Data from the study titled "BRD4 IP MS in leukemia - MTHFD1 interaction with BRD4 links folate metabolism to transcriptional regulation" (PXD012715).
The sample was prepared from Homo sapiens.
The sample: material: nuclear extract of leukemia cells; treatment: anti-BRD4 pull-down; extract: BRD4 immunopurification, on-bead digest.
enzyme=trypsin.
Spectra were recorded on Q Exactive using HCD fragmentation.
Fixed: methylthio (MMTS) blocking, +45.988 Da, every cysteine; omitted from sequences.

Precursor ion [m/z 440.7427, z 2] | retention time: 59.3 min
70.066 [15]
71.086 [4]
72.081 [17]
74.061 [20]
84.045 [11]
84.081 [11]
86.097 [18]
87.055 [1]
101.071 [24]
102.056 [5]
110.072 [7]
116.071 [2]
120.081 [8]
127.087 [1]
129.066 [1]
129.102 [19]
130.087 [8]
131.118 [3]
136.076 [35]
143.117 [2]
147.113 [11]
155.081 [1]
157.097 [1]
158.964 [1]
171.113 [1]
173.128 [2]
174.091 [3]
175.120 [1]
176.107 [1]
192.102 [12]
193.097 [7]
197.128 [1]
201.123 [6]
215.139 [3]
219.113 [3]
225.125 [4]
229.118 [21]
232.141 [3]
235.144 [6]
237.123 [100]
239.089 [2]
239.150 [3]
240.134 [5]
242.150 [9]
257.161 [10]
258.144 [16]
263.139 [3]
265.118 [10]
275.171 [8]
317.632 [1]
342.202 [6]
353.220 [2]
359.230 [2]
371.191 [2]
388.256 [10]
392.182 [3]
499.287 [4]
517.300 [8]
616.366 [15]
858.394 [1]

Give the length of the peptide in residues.
A total of 7 residues.

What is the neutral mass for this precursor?
Using (m/z − 1.00728) × 2, the mass is 879.471 Da.

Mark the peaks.
* 147.113 = y1
* 275.171 = y2
* 388.256 = y3
* 517.300 = y4
* 616.366 = y5
* 265.118 = b2
* 129.102 = y1-H2O
* 130.087 = y1-NH3
* 257.161 = y2-H2O
* 258.144 = y2-NH3
* 499.287 = y4-H2O
* 74.061 = a1
* 237.123 = a2
* 201.123 = internal VE-CO
* 229.118 = internal VE
* 235.144 = internal YV-CO
* 242.150 = internal LQ
* 263.139 = internal YV
* 342.202 = internal VEL
* 371.191 = internal ELQ
* 392.182 = internal YVE
* 72.081 = immonium V
* 84.045 = immonium E-H2O
* 84.081 = immonium K-NH3
* 86.097 = immonium L/I
* 101.071 = immonium Q
* 102.056 = immonium E
* 136.076 = immonium Y

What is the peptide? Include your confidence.
TYVELQK, 0.99

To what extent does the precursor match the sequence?
Calc. m/z 440.7424, error +0.8 ppm.

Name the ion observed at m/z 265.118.
The ion at m/z 265.118 is b2, corresponding to the first 2 residues (TY), charge 1+.